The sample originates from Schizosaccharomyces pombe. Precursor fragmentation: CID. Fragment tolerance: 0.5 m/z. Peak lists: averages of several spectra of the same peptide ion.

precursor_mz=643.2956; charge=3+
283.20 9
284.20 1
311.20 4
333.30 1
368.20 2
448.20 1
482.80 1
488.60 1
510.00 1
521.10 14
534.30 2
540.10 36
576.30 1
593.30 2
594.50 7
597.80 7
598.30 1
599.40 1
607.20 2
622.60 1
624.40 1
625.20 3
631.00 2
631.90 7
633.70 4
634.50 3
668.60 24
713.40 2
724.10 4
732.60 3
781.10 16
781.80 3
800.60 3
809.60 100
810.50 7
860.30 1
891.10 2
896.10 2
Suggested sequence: FYGPQGPYSAFAGHDASR
ID confidence: near certain
Lower-ranked matches: none close
Mods: none; Elemental formula: C88H118N24O26; Taxon: Schizosaccharomyces pombe; Residues whose order the peaks leave open: P4-Q5, G6-R18
Annotated peaks:
283.20	a2
311.20	b2
521.10	y15(3+)
540.10	y16(3+)
594.50	y17(3+)
631.00	y12-H2O(2+)
668.60	y13(2+)
781.10	y15(2+)
800.60	y16-H2O(2+)
809.60	y16(2+)
891.10	y17(2+)